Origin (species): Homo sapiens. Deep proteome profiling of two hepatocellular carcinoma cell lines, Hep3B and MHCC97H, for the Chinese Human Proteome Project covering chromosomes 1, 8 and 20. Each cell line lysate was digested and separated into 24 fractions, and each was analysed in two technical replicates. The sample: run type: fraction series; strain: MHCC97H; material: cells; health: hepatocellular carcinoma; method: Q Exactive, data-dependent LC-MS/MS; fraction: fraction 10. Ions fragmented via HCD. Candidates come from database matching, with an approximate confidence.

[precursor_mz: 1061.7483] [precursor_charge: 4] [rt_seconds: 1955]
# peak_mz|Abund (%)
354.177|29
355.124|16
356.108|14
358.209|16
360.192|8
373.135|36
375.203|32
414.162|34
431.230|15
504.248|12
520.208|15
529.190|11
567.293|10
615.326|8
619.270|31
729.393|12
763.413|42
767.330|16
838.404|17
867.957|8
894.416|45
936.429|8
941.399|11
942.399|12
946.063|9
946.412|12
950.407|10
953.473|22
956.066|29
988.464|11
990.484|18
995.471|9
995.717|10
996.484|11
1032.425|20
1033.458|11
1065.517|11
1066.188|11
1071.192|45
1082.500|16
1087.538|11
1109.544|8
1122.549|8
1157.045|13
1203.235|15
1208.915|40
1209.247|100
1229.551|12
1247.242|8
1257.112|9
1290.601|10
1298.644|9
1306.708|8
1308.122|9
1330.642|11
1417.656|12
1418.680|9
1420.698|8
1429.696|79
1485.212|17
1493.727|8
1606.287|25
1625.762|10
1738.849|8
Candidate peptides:
* VFQEDPNSDPQQPTFSLTAHLHQAHSQDVNC(+57.02)VAWNPK isolated at M+1 0.90
Elemental formula: C185H272N54O60S | Calculated mass: 4241.9614 Da | Share of listed intensity explained: 61% | Observed mass: 4242.964 Da (M+1 peak) | Order not fixed by the main ion series: V1-Q3, P6-S8, P10-Q11, P13-F15, S16-L17, T18-Q23, A24-H25, Q27-D28, N30-V32, A33-W34, N35-K37
Fragment assignments: internal PQQ (354.18), internal QED-H2O (355.12), y3 (358.21), internal QED (373.14), b3 (375.20), internal DPNS (414.16), b4 (504.25), internal FQED (520.21), y5 (615.33), b5 (619.27), y22+++ (838.40), y25+++ (953.47), y8 (988.46), b9 (1032.43), y28+++ (1071.19), y9 (1087.54), y29+++ (1109.54), y20++ (1157.05), y32+++ (1208.92), y32+++ 13C (1209.25), y33+++ (1247.24), y22++ (1257.11), y11 (1330.64), y12 (1417.66), y25-H2O++ (1420.70), y25++ (1429.70), y26-NH3++ (1485.21), y26++ (1493.73), y28++ (1606.29), y14 (1625.76)